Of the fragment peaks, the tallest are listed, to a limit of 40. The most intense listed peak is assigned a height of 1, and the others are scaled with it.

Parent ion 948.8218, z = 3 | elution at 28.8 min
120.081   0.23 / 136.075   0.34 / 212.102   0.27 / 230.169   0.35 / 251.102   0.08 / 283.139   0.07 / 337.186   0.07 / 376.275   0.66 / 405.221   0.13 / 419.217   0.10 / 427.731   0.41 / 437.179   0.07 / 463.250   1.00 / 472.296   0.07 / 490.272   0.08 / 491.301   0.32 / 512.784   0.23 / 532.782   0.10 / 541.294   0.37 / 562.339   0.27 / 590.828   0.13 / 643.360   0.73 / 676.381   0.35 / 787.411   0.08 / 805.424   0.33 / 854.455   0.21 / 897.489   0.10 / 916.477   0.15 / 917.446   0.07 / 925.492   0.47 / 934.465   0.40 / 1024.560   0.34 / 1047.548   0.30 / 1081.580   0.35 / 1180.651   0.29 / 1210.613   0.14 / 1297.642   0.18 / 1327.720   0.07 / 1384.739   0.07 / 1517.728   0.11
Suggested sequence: (tmt)-IEGNPNAVGVFGYSYLEENADK(tmt)
Certainty: firm, 99%
Formula: C122[13C]8H196N28[15N]2O41
Theoretical neutral mass: 2843.4383 Da
Precursor error: +1.8 ppm
Matched intensity: 71%
Measured neutral mass: 2843.444 Da
Peaks accounted for: 120.081 [immonium F] | 136.075 [immonium Y] | 212.102 [int NP] | 230.169 [tag ion] | 251.102 [int YS] | 283.139 [int PNA] | 376.275 [y1] | 472.296 [b2] | 491.301 [y2] | 562.339 [y3] | 643.360 [b4] | 676.381 [y4] | 787.411 [y5-H2O] | 805.424 [y5] | 854.455 [b6] | 917.446 [y6-NH3] | 925.492 [b7] | 934.465 [y6] | 1024.560 [b8] | 1047.548 [y7] | 1081.580 [b9] | 1180.651 [b10] | 1210.613 [y8] | 1297.642 [y9] | 1327.720 [b11] | 1384.739 [b12] | 1517.728 [y11]

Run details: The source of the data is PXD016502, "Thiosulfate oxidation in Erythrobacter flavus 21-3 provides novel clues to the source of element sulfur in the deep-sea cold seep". Derived from Qipengyuania flava. Protease for the digest: trypsin. Fragmentation was carried out by HCD, with Q Exactive Plus as the instrument.